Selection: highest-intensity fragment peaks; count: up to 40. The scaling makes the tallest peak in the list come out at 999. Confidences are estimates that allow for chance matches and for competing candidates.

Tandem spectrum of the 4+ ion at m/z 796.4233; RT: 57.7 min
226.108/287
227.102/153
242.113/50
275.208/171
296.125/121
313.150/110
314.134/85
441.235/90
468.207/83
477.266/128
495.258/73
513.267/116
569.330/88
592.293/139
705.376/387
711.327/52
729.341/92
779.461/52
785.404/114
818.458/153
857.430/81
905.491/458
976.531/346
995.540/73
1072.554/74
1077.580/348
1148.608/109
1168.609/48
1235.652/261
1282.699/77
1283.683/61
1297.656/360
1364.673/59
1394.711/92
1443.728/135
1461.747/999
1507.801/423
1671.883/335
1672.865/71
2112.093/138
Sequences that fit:
1) LTPQSTVSEKPTLEPLPESATASILDSDKK (almost certain)
Calculated monoisotopic mass: 3181.6606 Da; Explained intensity: 69%; Source protein: UDP-N-acetylglucosamine diphosphorylase (SMACR_12608, A0A8S9A7S6); Position in protein: 63-92; Measured neutral mass: 3181.664 Da
Ion assignments: 275.208: y2; 477.266: y4; 592.293: y5; 705.376: y6; 818.458: y7; 905.491: y8; 976.531: y9; 1077.580: y10; 1148.608: y11; 1235.652: y12; 1364.673: y13; 1461.747: y14; 1671.883: y16; 2112.093: y20; 1168.609: b11; 1443.728: y14-H2O; 227.102: int. EP; 296.125: int. PES-H2O; 313.150: int. PQS; 314.134: int. PES; 441.235: int. PTLE; 513.267: int. PQSTV

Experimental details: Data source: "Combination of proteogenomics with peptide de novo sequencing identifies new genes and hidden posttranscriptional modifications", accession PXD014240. The analysed material came from Sordaria macrospora. Sample conditions: strain: R19027 (wild type); genotype: wild type; genome: PRJNA391581; material: mycelium; time: 7 days; medium: BMM liquid medium; method: trypsin digestion, pH 8. The protein sample was treated with trypsin for digestion.